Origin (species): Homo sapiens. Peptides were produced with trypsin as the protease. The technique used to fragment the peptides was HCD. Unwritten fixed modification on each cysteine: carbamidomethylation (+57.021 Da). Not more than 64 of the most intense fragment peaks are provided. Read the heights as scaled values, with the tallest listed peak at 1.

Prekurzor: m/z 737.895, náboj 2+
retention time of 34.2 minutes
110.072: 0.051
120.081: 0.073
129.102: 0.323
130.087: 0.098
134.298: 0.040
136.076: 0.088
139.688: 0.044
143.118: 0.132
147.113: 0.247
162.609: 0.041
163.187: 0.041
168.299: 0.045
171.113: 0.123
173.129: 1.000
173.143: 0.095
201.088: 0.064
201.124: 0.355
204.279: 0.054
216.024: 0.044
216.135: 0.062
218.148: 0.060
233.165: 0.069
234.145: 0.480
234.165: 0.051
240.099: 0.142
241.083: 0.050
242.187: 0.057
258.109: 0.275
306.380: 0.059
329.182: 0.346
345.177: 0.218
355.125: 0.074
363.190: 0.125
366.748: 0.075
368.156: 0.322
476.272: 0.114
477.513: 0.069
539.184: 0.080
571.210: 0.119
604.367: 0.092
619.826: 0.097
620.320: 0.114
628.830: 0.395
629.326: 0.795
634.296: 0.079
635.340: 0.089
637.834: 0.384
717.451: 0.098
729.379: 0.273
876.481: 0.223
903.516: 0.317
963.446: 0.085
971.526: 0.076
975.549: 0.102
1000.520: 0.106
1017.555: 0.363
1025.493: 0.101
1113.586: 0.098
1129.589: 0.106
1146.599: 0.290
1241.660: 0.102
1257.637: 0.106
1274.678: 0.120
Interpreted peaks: 147.11 -> y1; 234.15 -> y2; 363.19 -> y3; 476.27 -> y4; 604.37 -> y5; 717.45 -> y6; 903.52 -> y8; 1017.56 -> y9; 1146.60 -> y10; 637.83 -> y11^2; 201.12 -> b2; 329.18 -> b3; 129.10 -> y1-H2O; 130.09 -> y1-NH3; 216.14 -> y2-H2O; 345.18 -> y3-H2O; 1257.64 -> y11-NH3; 628.83 -> y11-H2O^2; 629.33 -> y11-NH3^2; 173.13 -> a2; 729.38 -> parent-NH3^2; 240.10 -> QE-H2O internal; 242.19 -> LK internal; 258.11 -> QE internal
Best hit: SIQENGELKIESK (firm, 99%)
Modified residues: none
Chemical formula: C62H107N17O24
Backbone bonds with an ion: 10 of 12
Protein match: UDP-glucuronic acid decarboxylase 1 (UXS1, Q8NBZ7)
Residues: 42-54
Species: Homo sapiens
Neutral mass: 1473.775 Da
Residues the ladder does not order: S1-I2, G6-E7